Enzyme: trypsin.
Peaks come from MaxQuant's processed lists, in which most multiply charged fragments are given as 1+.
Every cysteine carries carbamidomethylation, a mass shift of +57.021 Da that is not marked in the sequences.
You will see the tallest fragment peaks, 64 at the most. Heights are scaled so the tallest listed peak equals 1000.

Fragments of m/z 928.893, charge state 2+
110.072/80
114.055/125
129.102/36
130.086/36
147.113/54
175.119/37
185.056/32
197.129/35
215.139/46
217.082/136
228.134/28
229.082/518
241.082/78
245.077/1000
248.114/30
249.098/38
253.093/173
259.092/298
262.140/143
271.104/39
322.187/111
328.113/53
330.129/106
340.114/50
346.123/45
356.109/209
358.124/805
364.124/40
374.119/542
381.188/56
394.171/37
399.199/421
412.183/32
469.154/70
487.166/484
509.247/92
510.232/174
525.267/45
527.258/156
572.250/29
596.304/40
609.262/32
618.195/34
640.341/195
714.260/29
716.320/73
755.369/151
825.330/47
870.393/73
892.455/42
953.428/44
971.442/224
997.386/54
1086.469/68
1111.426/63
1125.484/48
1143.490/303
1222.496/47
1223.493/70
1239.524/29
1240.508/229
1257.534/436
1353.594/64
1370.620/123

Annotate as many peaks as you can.
110.07 [H immonium]; 114.06 [b1]; 129.10 [y1-H2O]; 130.09 [y1-NH3]; 147.11 [y1]; 217.08 [internal DT]; 228.13 [internal IN]; 229.08 [b2]; 241.08 [internal EE-H2O]; 245.08 [internal DE]; 253.09 [internal HD]; 259.09 [internal EE]; 262.14 [y2]; 330.13 [a3]; 340.11 [b3-H2O]; 356.11 [internal DEE-H2O]; 358.12 [b3]; 374.12 [internal DEE]; 381.19 [y3-H2O]; 399.20 [y3]; 469.15 [b4-H2O]; 487.17 [b4]; 509.25 [y4-H2O]; 510.23 [y4-NH3]; 527.26 [y4]; 572.25 [y10^2]; 640.34 [y5]; 755.37 [y6]; 870.39 [y7]; 953.43 [y8-H2O]; 971.44 [y8]; 1086.47 [y9]; 1125.48 [y10-H2O]; 1143.49 [y10]; 1239.52 [y11-H2O]; 1240.51 [y11-NH3]; 1257.53 [y11]; 1353.59 [y12-NH3]; 1370.62 [y12]

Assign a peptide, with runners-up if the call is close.
(ac)-ADEEINGDTDDIQHDK
How sure: 0.99
Could also be: nothing close